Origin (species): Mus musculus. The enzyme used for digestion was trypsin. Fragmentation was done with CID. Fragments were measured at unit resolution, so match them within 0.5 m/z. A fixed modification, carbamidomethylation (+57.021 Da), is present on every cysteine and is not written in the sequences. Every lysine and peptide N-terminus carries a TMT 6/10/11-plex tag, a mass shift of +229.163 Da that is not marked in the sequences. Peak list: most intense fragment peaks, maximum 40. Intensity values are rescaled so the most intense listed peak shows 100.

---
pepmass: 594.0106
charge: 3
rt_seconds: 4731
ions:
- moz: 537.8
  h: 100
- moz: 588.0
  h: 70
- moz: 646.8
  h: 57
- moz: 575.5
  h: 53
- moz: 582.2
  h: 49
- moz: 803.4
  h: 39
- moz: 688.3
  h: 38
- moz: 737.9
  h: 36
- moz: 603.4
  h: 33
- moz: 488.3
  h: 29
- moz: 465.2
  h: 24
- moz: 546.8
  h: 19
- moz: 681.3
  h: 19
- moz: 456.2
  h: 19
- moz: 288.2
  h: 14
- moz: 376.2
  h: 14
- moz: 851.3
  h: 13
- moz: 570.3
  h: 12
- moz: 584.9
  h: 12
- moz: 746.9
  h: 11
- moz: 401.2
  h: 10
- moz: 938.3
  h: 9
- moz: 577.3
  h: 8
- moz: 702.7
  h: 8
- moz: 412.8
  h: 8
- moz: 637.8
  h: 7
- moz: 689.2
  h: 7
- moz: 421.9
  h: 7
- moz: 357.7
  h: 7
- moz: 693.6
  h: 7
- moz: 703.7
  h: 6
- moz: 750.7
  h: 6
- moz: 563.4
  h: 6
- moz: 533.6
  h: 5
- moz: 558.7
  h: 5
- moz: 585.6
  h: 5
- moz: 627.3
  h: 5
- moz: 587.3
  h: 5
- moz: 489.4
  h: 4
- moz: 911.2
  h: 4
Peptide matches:
  VAAVGSQSYLSSILR (prob. 0.99)
PTMs: only the fixed ones
Chemical formula: C76[13C]4H135N20[15N]O24
Theoretical neutral mass: 1779.0093 Da
Error: +0.4 ppm
Backbone bonds with an ion: 11 of 14
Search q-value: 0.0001
Measured neutral mass: 1779.010 Da
Peak annotations:
y2 288.2
y3 401.2
b7-H2O 2+ 412.8
b7 2+ 421.9
b8-H2O 2+ 456.2
b8 2+ 465.2
y4 488.3
y4 isotope 489.4
y9 2+ 533.6
b9-H2O 2+ 537.8
b9 2+ 546.8
b4 570.3
y5 575.5
y10 2+ 577.3
precursor-H2O 3+ 588.0
b10 2+ 603.4
b5 627.3
b11-H2O 2+ 637.8
b11 2+ 646.8
b12-H2O 2+ 681.3
y6 688.3
y6 isotope 689.2
b13-H2O 2+ 737.9
b13 2+ 746.9
b14 2+ 803.4
y7 851.3
y8 938.3